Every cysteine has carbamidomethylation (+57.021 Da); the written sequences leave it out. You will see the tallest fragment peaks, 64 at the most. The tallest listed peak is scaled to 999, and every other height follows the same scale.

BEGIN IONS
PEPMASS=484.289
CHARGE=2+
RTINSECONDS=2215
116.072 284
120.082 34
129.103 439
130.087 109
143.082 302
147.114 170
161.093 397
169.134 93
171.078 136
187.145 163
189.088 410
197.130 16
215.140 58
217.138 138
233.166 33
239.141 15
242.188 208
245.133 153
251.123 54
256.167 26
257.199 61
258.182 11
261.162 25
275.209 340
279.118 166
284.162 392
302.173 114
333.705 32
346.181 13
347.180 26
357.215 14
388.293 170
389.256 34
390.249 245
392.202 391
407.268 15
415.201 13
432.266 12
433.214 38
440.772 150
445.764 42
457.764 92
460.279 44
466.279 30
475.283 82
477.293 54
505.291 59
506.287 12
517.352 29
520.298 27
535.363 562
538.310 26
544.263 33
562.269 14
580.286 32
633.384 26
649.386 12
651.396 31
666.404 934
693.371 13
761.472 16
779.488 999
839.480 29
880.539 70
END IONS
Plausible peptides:
  STLMFLKK | 99%
Modifications: none
From protein: Protein N-terminal asparagine amidohydrolase (NTAN1, Q96AB6)
Species: Homo sapiens
Residues whose order the peaks leave open: none
Fragment matches: F immonium (120.082) | y1-H2O (129.103) | y1-NH3 (130.087) | y1 (147.114) | a2 (161.093) | b2-H2O (171.078) | internal TL-CO (187.145) | b2 (189.088) | internal TL-H2O (197.130) | internal TL (215.140) | internal LM-CO (217.138) | internal FL-CO (233.166) | internal LK (242.188) | internal LM (245.133) | internal MF-CO (251.123) | y2-H2O (257.199) | y2-NH3 (258.182) | internal FL (261.162) | y2 (275.209) | internal MF (279.118) | b3-H2O (284.162) | b3 (302.173) | y5++ (333.705) | internal TLM (346.181) | y3 (388.293) | internal FLK (389.256) | y6++ (390.249) | internal LMF (392.202) | b4-H2O (415.201) | b4 (433.214) | y7++ (440.772) | precursor-H2O++ (475.283) | internal LMFL (505.291) | y4-H2O (517.352) | internal MFLK (520.298) | y4 (535.363) | b5-H2O (562.269) | b5 (580.286) | y5 (666.404) | b6 (693.371) | y6 (779.488) | y7 (880.539)

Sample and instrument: The analysed material came from Homo sapiens. The proteins underwent trypsin digestion. Fragmentation was done with HCD.